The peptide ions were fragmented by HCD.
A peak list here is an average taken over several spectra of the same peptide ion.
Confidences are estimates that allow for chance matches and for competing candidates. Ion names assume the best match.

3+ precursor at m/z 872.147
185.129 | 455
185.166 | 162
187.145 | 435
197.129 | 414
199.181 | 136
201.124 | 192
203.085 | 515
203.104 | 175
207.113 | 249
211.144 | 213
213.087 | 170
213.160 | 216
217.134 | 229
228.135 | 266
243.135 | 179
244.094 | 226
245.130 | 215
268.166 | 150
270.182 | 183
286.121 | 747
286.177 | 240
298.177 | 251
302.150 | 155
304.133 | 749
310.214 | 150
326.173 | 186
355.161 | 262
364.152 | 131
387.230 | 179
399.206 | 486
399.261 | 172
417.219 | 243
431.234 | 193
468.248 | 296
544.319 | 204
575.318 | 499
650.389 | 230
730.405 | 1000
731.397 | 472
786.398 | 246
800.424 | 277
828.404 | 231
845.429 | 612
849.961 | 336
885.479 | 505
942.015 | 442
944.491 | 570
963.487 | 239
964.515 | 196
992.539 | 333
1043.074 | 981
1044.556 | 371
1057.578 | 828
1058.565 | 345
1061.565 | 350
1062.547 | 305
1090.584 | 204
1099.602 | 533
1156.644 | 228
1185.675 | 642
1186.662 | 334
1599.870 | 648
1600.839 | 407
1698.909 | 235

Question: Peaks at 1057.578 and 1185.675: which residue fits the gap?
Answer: gap=128.097; residue=lysine (K); residue mass=128.095

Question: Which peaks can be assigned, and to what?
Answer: 185.129 internal LA; 185.166 internal LV-CO; 203.085 b2; 203.104 internal TT; 213.160 internal LV; 268.166 internal TLA-H2O; 286.121 b3-H2O; 286.177 internal TLA; 304.133 b3; 387.230 internal TTLA; 399.206 b4-H2O; 417.219 b4; 431.234 y3; 544.319 y4; 730.405 y5; 731.397 y5 isotope; 800.424 y13 2+; 828.404 y6-NH3; 845.429 y6; 849.961 y14 2+; 942.015 y16 2+; 944.491 y7; 992.539 y17 2+; 1043.074 y18 2+; 1057.578 y8; 1058.565 y8 isotope; 1090.584 y19-H2O 2+; 1099.602 y19 2+; 1156.644 b21 2+; 1185.675 y9; 1186.662 y9 isotope; 1599.870 y13; 1698.909 y14

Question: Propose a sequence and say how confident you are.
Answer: AMTLLTTLAVADDIKLVDWLQQR (confidence 0.99)

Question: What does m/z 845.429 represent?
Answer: The peak at m/z 845.429 is y6: the last 6 residues (DWLQQR), charge 1+.

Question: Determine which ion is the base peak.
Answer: The ion observed at m/z 730.405 is y5. It represents the last 5 residues (WLQQR), charge 1+.

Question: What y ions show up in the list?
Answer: y3, y4, y5, y6, y7, y8, y9, y13, y14, y16, y17, y18 and y19.